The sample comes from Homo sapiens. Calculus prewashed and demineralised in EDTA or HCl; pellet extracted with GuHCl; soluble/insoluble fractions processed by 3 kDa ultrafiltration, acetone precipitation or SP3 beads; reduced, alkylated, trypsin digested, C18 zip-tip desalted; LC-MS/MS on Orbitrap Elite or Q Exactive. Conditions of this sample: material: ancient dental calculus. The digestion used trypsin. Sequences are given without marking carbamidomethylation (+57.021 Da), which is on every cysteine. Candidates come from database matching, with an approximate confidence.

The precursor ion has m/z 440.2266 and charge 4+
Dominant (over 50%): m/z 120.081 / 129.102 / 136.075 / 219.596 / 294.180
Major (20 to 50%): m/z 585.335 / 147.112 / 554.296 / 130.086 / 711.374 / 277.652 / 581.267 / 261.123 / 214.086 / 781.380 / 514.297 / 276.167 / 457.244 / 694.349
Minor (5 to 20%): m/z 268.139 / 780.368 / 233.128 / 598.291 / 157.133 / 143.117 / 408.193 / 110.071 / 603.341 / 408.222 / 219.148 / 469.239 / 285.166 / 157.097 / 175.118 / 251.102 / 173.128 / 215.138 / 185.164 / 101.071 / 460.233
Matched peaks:
147.112  y1
294.180  y2
457.244  y3
554.296  y4
277.652  y4++
285.166  b2
598.291  b5
711.374  b6
129.102  y1-H2O
130.086  y1-NH3
268.139  b2-NH3
581.267  b5-NH3
694.349  b6-NH3
469.239  b8-NH3++
101.071  a1
233.128  int(PY-CO)
251.102  int(YS)
261.123  int(PY)
408.193  int(PYF)
120.081  Imm-F
136.075  Imm-Y
Best candidate: QRPSEIKDYSPYFK, strong, 85%; alternatively other, very weak, 15%
Modified residues: none
Chemical formula: C81H120N20O24
Precursor mass error: -0.6 ppm
Share of listed intensity explained: 65%
Bond coverage: 7 of 13
Order taken from the database: Q1-R2, P3-E5, K7-S10